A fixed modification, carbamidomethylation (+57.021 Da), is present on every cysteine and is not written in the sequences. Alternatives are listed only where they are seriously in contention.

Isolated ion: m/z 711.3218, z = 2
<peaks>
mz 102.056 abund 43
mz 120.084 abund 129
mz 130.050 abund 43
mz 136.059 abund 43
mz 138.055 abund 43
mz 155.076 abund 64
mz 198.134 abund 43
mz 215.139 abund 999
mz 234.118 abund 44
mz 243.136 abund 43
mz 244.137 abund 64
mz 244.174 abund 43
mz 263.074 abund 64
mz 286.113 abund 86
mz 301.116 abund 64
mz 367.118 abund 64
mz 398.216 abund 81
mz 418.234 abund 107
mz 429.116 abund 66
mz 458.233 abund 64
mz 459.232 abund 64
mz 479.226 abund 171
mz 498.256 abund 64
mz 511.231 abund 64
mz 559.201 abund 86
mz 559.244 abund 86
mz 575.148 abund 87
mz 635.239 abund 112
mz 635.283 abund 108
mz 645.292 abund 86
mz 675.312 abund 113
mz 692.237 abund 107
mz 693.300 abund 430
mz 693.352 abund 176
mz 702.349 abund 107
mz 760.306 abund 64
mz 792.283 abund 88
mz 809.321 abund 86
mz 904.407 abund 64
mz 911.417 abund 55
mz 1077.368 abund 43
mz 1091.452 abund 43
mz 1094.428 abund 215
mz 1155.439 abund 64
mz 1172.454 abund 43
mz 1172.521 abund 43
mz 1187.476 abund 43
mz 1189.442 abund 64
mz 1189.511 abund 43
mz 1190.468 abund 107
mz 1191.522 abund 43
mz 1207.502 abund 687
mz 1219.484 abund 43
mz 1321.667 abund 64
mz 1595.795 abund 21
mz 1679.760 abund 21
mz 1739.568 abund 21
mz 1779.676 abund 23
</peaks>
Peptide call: EGNFDM[+15.9949]VGNNIPV
ID confidence: moderate
Next best: none close
What each peak is:
102.06: a(1)
120.08: imm(F)
215.14: y(2)
301.12: b(3)
692.24: b(6)-H2O
792.28: b(7)-NH3
809.32: b(7)
1094.43: b(10)
1189.51: b(11)-H2O
1190.47: b(11)-NH3
1207.50: b(11)

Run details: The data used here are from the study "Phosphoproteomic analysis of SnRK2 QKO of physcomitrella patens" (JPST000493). Peptides were generated by digestion with trypsin. The mass spectrometer used for acquisition was TripleTOF 5600.